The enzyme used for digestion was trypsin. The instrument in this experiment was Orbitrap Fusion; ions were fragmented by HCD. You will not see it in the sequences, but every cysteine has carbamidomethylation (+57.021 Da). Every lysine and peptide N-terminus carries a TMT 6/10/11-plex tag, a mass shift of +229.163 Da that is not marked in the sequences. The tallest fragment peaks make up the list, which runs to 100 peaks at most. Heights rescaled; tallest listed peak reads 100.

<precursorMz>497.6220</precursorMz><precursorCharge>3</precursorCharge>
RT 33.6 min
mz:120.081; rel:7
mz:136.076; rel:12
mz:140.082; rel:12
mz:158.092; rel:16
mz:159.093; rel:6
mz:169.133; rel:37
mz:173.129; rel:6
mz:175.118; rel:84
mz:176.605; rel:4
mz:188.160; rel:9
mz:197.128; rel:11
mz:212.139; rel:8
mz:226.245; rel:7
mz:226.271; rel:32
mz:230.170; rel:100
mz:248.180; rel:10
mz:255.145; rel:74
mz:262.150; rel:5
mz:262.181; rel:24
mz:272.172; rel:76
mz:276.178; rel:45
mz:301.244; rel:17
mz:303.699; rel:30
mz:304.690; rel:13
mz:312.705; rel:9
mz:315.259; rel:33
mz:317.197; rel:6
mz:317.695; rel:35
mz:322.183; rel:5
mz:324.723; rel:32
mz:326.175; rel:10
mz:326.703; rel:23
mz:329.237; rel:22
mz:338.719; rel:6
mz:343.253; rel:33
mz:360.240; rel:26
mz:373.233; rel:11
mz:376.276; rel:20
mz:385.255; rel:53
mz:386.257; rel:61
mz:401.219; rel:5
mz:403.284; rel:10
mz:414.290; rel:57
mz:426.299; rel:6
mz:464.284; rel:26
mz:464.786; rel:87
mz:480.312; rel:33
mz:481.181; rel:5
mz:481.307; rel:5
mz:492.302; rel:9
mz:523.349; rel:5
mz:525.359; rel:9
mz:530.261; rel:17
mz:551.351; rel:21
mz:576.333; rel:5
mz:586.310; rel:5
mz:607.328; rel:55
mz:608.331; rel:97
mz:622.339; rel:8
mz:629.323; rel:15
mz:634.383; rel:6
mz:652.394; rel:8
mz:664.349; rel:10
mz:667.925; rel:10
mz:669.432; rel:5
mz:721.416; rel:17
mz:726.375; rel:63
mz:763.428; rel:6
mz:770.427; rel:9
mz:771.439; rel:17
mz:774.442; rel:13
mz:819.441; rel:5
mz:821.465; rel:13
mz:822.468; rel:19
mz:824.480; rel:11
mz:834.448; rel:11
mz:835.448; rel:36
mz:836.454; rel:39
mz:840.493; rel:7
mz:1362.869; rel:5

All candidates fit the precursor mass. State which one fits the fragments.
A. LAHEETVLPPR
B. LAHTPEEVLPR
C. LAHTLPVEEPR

LAHTLPVEEPR, choice C. Matched fragment ions of the b and y series: 6 for A, 9 for B and 13 for C.

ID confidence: almost certain
What each peak is: 230.170 is intact tag, 175.118 is y1, 272.172 is y2, 255.145 is y2-17, 726.375 is y6, 414.290 is b2, 276.178 is b3^2, 317.695 is b4-18^2, 343.253 is b1, 315.259 is a1, 326.703 is b4^2, 551.351 is b3, 530.261 is y4, 158.092 is y1-17, 629.323 is y5, 821.465 is y7-18, 652.394 is b4, 634.383 is b4-18, 401.219 is y3, 523.349 is a3, 481.307 is b7^2